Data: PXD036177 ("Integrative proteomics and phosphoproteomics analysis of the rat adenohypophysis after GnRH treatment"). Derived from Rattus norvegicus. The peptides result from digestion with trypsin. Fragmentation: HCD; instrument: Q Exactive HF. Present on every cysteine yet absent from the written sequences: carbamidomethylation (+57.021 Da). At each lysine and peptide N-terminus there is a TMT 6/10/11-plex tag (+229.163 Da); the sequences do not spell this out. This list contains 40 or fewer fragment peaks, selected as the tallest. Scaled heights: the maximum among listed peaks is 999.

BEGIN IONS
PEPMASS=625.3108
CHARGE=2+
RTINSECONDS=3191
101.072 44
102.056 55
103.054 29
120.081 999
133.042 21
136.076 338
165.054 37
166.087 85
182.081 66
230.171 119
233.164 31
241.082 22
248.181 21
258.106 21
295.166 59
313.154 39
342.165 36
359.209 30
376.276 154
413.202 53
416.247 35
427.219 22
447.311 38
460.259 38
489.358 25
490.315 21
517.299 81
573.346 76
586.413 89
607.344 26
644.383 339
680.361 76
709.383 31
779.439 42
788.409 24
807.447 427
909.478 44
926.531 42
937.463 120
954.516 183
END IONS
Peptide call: WTYQEFF
Conf.: about even
Measured neutral mass: 1248.607 Da
Peaks accounted for: 101.072 imm(Q); 102.056 imm(E); 120.081 imm(F); 136.076 imm(Y); 166.087 y1; 230.171 cleaved tag; 258.106 internal-QE; 313.154 y2; 416.247 b1; 517.299 b2; 680.361 b3; 937.463 b5